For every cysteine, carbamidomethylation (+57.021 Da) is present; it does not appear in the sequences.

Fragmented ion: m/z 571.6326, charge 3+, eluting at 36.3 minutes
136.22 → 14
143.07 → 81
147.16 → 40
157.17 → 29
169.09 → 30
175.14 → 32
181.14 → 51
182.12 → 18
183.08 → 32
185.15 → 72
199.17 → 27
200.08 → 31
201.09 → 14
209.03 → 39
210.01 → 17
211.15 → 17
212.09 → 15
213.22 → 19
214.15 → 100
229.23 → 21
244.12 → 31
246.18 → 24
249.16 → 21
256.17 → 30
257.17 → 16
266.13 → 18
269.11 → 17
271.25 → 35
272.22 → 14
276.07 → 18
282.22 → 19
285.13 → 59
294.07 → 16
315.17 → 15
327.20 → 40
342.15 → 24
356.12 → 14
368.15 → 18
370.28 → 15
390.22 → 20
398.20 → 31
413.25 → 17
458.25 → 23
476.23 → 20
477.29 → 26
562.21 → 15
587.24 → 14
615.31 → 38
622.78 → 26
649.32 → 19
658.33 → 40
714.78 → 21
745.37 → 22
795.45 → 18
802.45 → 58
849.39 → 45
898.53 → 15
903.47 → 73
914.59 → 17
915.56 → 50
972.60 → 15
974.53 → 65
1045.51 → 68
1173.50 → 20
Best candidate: AAAAIAAQAATGPEESKR (prob. 99%)
Modified residues: none
Chemical formula: C71H121N23O26
Calculated monoisotopic mass: 1711.8853 Da
Error: -5.4 ppm
Backbone bonds with an ion: 13 of 17
Measured neutral mass: 1711.876 Da
Fragment ions: 143.07: b2, 157.17: y1-H2O, 175.14: y1, 214.15: b3, 285.13: b4, 370.28: b9^2+ or a5, 390.22: y3, 398.20: b5, 587.24: y11^2+, 622.78: y12^2+, 649.32: y13-H2O^2+, 658.33: y13^2+, 714.78: y14^2+, 745.37: y6, 802.45: y7, 903.47: y8, 974.53: y9, 1045.51: y10, 1173.50: y11

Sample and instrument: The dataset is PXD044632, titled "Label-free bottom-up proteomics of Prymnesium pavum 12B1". Sample species: Prymnesium parvum. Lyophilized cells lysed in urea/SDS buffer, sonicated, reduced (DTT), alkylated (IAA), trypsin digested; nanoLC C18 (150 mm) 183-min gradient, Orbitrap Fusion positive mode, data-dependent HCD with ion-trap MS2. Conditions of this sample: strain: 12B1; material: lyophilized cell pellet; extract: tryptic peptides (urea/SDS lysate). Cleaved with trypsin. The spectra come from Orbitrap Fusion, and fragmentation was by HCD. Fragment m/z values are accurate only to about 0.5.